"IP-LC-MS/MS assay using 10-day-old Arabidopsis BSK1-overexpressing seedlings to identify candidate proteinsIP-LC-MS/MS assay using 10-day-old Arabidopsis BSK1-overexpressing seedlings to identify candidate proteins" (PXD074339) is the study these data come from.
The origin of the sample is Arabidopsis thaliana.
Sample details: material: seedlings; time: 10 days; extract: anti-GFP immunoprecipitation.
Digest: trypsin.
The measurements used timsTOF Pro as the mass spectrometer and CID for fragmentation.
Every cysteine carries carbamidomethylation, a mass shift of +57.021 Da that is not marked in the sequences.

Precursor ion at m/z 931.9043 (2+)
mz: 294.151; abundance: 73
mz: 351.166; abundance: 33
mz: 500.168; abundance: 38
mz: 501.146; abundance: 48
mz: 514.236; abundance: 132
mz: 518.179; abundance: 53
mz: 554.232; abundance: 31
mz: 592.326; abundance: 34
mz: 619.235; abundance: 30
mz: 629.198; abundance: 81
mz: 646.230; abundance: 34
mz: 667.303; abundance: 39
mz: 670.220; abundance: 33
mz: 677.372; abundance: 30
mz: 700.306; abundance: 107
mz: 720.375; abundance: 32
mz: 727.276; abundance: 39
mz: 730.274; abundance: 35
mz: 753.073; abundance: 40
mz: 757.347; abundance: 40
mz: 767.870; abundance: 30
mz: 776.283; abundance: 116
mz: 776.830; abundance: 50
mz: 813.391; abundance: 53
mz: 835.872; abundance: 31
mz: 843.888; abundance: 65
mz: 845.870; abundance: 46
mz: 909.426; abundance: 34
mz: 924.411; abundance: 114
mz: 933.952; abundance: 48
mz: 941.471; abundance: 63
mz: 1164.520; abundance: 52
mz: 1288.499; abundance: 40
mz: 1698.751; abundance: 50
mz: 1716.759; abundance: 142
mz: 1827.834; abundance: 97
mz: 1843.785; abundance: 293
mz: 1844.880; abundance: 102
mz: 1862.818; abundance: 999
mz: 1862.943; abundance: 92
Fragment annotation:
294.151: y2
351.166: y3
514.236: y4
700.306: y6
813.391: y7
941.471: y8
518.179: b4
646.230: b5
1716.759: b14
500.168: b4-H2O
501.146: b4-NH3
629.198: b5-NH3
776.283: b6-NH3
776.830: b13-NH3++
1698.751: b14-H2O
1862.818: precursor
Hits:
1. QNCDQFEKLGEYGFQ (confidence 0.99)
PTMs: only the fixed ones | Molecular formula: C81H115N21O28S | Precursor error: -0.0 ppm | Explained intensity: 59% | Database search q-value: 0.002 | Protein match: Albumin (ALB, P02769) | Position in protein: 413-427 | Specificity: one end was not made by the enzyme